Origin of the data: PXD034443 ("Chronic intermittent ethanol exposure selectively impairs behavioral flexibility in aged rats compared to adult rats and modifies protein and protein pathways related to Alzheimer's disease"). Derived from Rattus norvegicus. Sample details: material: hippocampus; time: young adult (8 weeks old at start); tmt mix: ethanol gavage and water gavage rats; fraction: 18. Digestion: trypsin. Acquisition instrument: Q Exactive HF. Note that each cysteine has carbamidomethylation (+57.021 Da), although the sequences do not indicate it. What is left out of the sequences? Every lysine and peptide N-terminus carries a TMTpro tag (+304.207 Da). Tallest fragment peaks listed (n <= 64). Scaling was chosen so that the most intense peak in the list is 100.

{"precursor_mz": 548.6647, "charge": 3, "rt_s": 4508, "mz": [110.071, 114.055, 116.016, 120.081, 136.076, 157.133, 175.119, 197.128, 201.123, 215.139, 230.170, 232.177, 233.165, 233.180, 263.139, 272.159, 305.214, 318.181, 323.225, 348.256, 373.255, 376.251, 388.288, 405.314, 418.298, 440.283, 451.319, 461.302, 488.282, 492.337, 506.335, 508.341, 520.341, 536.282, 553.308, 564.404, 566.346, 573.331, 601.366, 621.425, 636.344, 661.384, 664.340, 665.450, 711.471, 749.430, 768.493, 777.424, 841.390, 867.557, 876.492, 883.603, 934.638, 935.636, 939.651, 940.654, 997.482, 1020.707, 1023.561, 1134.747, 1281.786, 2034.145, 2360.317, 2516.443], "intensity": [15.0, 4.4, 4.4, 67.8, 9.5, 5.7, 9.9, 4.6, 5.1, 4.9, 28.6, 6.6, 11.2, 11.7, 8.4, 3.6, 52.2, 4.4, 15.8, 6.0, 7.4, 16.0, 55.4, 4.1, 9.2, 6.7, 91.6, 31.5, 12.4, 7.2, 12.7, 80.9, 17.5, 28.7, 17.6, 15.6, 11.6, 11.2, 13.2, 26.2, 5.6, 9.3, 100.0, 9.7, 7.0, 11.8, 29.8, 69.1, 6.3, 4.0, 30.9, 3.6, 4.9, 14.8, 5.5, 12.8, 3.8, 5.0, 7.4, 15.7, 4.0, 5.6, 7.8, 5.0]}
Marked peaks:
  451.319 y1
  508.341 y2
  621.425 y3
  768.493 y4
  867.557 y5
  376.251 b1
  536.282 b2
  664.340 b3
  777.424 b4
  876.492 b5
  1023.561 b6
  348.256 a1
  636.344 a3
  749.430 a4
  318.181 internal FIG
  488.282 internal QLVF
  120.081 Imm-F
  305.214 intact tag
Peptide: ACQLVFIGK
Estimated confidence: secure, 99%
Not ruled out: -
Modified residues: only the fixed ones
Elemental formula: C63[13C]14H128N14[15N]4O18S
Calculated mass: 1642.9726 Da
Error: -0.2 ppm
Bond coverage: 8 of 8
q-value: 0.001